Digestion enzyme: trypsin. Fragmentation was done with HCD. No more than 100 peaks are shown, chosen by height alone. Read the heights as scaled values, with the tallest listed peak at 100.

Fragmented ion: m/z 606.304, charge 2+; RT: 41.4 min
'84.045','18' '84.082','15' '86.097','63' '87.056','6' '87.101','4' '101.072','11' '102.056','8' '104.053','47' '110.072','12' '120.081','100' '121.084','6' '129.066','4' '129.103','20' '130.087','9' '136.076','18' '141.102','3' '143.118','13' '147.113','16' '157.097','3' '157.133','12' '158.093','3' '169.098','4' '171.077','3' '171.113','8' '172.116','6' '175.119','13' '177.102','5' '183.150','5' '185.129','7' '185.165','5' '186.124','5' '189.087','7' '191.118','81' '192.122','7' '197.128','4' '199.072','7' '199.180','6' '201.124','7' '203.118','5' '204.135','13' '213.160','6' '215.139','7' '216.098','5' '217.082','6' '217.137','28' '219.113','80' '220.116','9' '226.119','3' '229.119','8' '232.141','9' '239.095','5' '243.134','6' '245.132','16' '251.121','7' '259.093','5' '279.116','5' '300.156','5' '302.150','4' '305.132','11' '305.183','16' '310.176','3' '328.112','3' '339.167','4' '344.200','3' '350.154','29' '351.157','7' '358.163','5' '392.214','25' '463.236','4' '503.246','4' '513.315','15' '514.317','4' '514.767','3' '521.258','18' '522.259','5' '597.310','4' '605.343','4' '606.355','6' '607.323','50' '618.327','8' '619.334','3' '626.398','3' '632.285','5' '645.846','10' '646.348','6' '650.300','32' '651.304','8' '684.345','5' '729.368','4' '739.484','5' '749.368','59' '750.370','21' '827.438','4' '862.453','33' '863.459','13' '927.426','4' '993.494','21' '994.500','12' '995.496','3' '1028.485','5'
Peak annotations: 147.113: y1 | 204.135: y2 | 305.183: y3 | 392.214: y4 | 521.258: y5 | 650.300: y6 | 749.368: y7 | 862.453: y8 | 993.494: y9 | 219.113: b2 | 350.154: b3 | 463.236: b4 | 129.103: y1-H2O | 130.087: y1-NH3 | 186.124: y2-H2O | 503.246: y5-H2O | 632.285: y6-H2O | 191.118: a2 | 171.077: int ST-H2O | 185.165: int LV-CO | 189.087: int ST | 199.072: int ES-H2O | 201.124: int VE-CO | 213.160: int LV | 217.082: int ES | 217.137: int ML-CO | 229.119: int VE | 245.132: int ML | 251.121: int FM-CO | 259.093: int EE | 279.116: int FM | 344.200: int MLV | 358.163: int VEE | 84.045: imm E-H2O | 84.082: imm K-NH3 | 86.097: imm L/I | 102.056: imm E | 104.053: imm M | 120.081: imm F | 87.101: imm L/I M+1 | 121.084: imm F M+1 | 192.122: a2 M+1 | 220.116: b2 M+1 | 351.157: b3 M+1 | 522.259: y5 M+1 | 651.304: y6 M+1 | 750.370: y7 M+1 | 863.459: y8 M+1 | 994.500: y9 M+1 | 995.496: y9 M+2
Rank 1: AFMLVEESTGK 99%
Elemental formula: C53H86N12O18S
Monoisotopic mass: 1210.5904 Da
Share of listed intensity explained: 72%
Cleavages seen: 9 of 10
Observed mass: 1210.593 Da